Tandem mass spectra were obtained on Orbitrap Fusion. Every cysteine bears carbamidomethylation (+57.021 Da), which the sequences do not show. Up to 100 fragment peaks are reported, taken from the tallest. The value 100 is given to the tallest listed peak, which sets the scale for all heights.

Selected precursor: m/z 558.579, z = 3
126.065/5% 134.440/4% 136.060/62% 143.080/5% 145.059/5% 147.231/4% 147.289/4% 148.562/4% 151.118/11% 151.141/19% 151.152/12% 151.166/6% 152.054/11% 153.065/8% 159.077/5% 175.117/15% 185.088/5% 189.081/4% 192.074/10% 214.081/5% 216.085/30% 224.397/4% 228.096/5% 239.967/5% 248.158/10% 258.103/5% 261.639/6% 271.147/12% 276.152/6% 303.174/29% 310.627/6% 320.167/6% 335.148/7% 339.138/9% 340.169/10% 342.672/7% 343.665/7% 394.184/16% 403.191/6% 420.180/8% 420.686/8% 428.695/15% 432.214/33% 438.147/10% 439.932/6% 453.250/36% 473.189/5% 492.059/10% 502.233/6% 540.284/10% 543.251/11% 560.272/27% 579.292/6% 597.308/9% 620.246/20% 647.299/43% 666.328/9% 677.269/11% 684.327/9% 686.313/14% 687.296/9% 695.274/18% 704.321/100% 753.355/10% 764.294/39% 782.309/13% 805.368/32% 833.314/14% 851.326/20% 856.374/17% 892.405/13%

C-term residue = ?
R (arginine).

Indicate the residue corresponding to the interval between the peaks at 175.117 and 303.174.
The spacing comes out at 128.057. That corresponds to glutamine (Q), residue mass 128.059.

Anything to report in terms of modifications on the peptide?
Yes, the following: phosphorylation on S3.

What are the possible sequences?
RNS(ph)LSGSSTGSQEQR
Match confidence: 99%

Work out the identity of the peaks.
- 704.321: y6
- 647.299: y5
- 764.294: b7-H2O
- 453.250: b4-H3PO4
- 432.214: y3
- 805.368: y7
- 303.174: y2
- 560.272: y4
- 851.326: b8-H2O
- 620.246: b5-H2O
- 695.274: b6
- 394.184: y7-H2O^2
- 175.117: y1
- 686.313: y6-H2O
- 892.405: y8
- 782.309: b7
- 271.147: b2
- 677.269: b6-H2O
- 543.251: y4-NH3
- 438.147: b3
- 540.284: b5-H3PO4
- 340.169: b3-H3PO4
- 687.296: y6-NH3
- 597.308: b6-H3PO4
- 684.327: b7-H3PO4
- 339.138: b6-H2O^2
- 342.672: b7-H3PO4^2
- 343.665: y6-H2O^2
- 310.627: b5-H2O^2
- 403.191: y7^2
- 473.189: internal-SQEQ
- 159.077: internal-TG
- 145.059: internal-SG
- 258.103: internal-QE
- 189.081: internal-ST

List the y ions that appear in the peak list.
y1, y2, y3, y4, y5, y6, y7 and y8.

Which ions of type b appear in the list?
b2, b3, b6 and b7.

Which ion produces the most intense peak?
The peak at m/z 704.321 is the ion y6, which here means the last 6 residues (GSQEQR), charge 1+.